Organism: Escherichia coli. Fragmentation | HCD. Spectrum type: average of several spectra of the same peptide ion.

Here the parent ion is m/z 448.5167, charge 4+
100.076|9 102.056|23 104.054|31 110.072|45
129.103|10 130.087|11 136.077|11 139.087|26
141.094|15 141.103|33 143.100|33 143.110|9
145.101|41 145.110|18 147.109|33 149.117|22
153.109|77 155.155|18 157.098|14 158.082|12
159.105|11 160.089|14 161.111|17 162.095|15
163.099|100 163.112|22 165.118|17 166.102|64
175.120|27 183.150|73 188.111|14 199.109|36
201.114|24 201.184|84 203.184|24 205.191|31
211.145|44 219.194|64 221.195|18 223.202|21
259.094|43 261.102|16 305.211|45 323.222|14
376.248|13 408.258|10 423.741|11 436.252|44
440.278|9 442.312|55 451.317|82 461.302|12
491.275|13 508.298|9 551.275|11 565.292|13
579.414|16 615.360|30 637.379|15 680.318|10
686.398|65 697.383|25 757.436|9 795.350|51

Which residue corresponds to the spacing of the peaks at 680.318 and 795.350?
For a gap of 115.032, the match is aspartate (D), with residue mass 115.027.

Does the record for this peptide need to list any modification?
Yes, it bears an iTRAQ 8-plex tag on the N-terminus, an iTRAQ 8-plex tag on K6 and an iTRAQ 8-plex tag on K7.

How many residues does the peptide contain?
7 residues in total.

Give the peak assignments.
451.317 → y1
442.312 → y2^2
436.252 → b1
565.292 → b2
680.318 → b3
795.350 → b4
408.258 → a1
102.056 → imm. E
104.054 → imm. M
305.211 → tag ion

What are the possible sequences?
[+304.2054]-MEDDIK[+304.2054]K[+304.2054], probability 99%